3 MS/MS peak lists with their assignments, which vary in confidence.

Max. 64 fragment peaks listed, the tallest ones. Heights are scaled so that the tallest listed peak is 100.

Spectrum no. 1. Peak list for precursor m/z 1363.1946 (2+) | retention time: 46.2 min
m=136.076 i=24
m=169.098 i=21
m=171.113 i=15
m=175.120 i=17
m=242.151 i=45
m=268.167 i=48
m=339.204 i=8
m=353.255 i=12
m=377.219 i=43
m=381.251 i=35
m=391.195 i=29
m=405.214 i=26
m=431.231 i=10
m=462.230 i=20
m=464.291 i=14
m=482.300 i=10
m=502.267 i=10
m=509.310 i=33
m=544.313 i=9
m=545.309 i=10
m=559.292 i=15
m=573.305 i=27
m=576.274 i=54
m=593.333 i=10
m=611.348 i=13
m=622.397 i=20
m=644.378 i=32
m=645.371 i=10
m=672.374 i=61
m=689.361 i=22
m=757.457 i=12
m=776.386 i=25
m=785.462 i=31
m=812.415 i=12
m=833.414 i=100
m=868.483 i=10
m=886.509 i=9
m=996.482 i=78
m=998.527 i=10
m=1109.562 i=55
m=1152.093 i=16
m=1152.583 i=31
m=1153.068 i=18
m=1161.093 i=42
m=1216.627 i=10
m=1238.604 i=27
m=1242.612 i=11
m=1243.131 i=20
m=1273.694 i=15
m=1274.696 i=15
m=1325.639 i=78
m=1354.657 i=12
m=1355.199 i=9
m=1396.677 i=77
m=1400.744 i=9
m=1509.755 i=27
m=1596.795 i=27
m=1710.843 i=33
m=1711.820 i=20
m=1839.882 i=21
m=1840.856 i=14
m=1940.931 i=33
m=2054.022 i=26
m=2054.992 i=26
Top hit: LGAYPAVLTENSLASELYGSINASER
Assignment confidence: very strong, 99%
Also possible: nothing close
Taxon: Methanococcus maripaludis; Order not shown by the fragments: L1-G2, S24-E25
Ions assigned: 175.120 y_1 +R, 391.195 y_3 +SE, 462.230 y_4 +A, 576.274 y_5 +N, 689.361 y_6 +I, 776.386 y_7 +S, 833.414 y_8 +G, 996.482 y_9 +Y, 1109.562 y_10 +L, 1238.604 y_11 +E, 1325.639 y_12 +S, 1396.677 y_13 +A, 1509.755 y_14 +L, 1596.795 y_15 +S, 1710.843 y_16 +N, 1839.882 y_17 +E, 1940.931 y_18 +T, 2054.022 y_19 +L, 1161.093 y_22²⁺ +PAV, 1242.612 y_23²⁺ +Y, 171.113 b_2 +LG, 242.151 b_3 +A, 405.214 b_4 +Y, 502.267 b_5 +P, 573.305 b_6 +A, 672.374 b_7 +V, 785.462 b_8 +L, 886.509 b_9 +T, 1216.627 b_12 +ENS, 1400.744 b_14 +LA, 1152.093 y_22-H2O²⁺, 1152.583 y_22-NH3²⁺, 377.219 a_4, 545.309 a_6, 644.378 a_7, 169.098 int. PA, 268.167 int. PAV, 381.251 int. PAVL, 431.231 int. YPAV, 482.300 int. PAVLT, 136.076 imm Y

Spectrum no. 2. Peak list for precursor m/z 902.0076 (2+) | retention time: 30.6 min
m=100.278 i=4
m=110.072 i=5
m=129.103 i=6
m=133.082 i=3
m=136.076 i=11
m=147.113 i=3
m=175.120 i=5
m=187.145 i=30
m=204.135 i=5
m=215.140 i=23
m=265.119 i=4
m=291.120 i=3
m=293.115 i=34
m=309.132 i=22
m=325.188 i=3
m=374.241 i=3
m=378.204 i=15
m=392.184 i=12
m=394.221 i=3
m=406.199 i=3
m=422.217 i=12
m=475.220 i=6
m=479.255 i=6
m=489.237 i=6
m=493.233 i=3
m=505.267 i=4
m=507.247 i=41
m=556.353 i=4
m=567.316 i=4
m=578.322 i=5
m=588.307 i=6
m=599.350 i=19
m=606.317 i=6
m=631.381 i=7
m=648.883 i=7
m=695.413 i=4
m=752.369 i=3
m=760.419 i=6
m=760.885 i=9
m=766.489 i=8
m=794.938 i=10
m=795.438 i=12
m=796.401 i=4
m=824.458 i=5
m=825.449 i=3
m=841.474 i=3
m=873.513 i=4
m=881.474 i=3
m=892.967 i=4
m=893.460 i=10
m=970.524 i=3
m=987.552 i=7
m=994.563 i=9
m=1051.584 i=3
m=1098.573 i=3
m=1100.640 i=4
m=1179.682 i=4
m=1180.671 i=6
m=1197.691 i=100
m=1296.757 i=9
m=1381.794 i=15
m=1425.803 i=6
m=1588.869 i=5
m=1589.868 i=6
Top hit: TIYEVPLNLEKEGLGK
Assignment confidence: weak, 50%
Also possible: TIYEVPLNLEKEGIGK (weak, 50%)
Ions assigned under the best match: 147.113 y_1 +K, 204.135 y_2 +G, 374.241 y_4 +GL, 631.381 y_6 +KE, 760.419 y_7 +E, 873.513 y_8 +L, 987.552 y_9 +N, 1100.640 y_10 +L, 1197.691 y_11 +P, 599.350 y_11²⁺, 1296.757 y_12 +V, 648.883 y_12²⁺, 1425.803 y_13 +E, 1588.869 y_14 +Y, 794.938 y_14²⁺, 215.140 b_2 +TI, 378.204 b_3 +Y, 507.247 b_4 +E, 606.317 b_5 +V, 129.103 y_1-H2O, 970.524 y_9-NH3, 1179.682 y_11-H2O, 1180.671 y_11-NH3, 489.237 b_4-H2O, 588.307 b_5-H2O, 187.145 a_2, 479.255 a_4, 578.322 a_5, 265.119 int. YE-CO, 293.115 int. YE, 325.188 int. PLN, 392.184 int. YEV, 406.199 int. IYE, 505.267 int. IYEV, 567.316 int. PLNLE, 695.413 int. PLNLEK, 136.076 imm Y, 795.438 y_14²⁺+i, 1589.868 y_14+i

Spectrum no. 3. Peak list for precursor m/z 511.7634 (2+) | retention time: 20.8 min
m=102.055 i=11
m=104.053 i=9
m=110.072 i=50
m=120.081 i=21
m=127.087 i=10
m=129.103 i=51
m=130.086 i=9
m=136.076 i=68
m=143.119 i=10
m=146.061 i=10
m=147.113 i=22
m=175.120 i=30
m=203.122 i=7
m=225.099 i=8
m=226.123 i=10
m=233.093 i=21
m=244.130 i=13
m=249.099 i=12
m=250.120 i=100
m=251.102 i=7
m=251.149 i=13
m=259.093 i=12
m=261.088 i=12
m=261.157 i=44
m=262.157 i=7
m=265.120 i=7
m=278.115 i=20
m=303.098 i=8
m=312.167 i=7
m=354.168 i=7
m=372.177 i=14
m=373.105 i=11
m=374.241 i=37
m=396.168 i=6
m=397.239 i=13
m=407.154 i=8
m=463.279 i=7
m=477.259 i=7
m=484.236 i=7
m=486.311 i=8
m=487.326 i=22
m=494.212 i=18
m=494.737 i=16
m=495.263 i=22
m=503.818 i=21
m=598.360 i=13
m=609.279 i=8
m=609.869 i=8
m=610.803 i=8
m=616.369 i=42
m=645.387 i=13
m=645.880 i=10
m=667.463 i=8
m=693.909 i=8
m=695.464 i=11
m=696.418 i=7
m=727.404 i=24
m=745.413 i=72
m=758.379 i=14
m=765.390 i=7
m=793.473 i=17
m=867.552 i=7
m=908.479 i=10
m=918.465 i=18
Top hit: NYEEILNK
Assignment confidence: very strong, 99%
Also possible: nothing close
Taxon: Methanococcus maripaludis; Order not shown by the fragments: none
Ions assigned: 147.113 y_1 +K, 261.157 y_2 +N, 374.241 y_3 +L, 487.326 y_4 +I, 616.369 y_5 +E, 745.413 y_6 +E, 908.479 y_7 +Y, 278.115 b_2 +NY, 407.154 b_3 +E, 129.103 y_1-H2O, 130.086 y_1-NH3, 244.130 y_2-NH3, 598.360 y_5-H2O, 727.404 y_6-H2O, 261.088 b_2-NH3, 250.120 a_2, 259.093 int. EE, 354.168 int. EEI-H2O, 372.177 int. EEI, 102.055 imm E, 136.076 imm Y

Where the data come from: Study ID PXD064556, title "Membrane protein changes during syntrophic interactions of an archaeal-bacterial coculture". Organisms in this study: Nitratidesulfovibrio vulgaris str. Hildenborough and Methanococcus maripaludis S2. The protease used was trypsin. Instrument: Orbitrap Exploris 480, HCD.